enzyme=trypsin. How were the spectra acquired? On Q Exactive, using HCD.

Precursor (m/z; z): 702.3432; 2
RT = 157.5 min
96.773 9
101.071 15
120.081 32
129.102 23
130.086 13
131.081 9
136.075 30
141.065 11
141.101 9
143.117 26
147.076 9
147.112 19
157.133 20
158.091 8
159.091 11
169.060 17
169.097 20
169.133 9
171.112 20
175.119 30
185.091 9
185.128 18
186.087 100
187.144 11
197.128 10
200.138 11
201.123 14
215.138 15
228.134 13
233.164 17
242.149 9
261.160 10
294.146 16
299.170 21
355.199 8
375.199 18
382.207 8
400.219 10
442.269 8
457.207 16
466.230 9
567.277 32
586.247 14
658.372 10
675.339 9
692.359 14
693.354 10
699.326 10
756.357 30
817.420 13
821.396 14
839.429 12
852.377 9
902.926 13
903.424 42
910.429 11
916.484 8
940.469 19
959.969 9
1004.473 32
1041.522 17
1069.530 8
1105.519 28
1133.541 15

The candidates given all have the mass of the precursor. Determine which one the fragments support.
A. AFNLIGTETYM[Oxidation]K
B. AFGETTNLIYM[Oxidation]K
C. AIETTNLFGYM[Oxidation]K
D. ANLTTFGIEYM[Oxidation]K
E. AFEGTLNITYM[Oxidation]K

Option D.

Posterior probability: 99%
Identified fragments: 147.11 is y1, 294.15 is y2, 457.21 is y3, 586.25 is y4, 756.36 is y6, 903.42 is y7, 1004.47 is y8, 1105.52 is y9, 186.09 is b2, 299.17 is b3, 400.22 is b4, 129.10 is y1-H2O, 130.09 is y1-NH3, 692.36 is y6-CH4SO, 839.43 is y7-CH4SO, 940.47 is y8-CH4SO, 1041.52 is y9-CH4SO, 169.06 is b2-NH3, 382.21 is b4-H2O, 158.09 is a2, 143.12 is int GI-CO, 171.11 is int GI, 187.14 is int LT-CO, 197.13 is int LT-H2O, 200.14 is int NL-CO, 215.14 is int LT, 228.13 is int NL, 120.08 is immonium F, 136.08 is immonium Y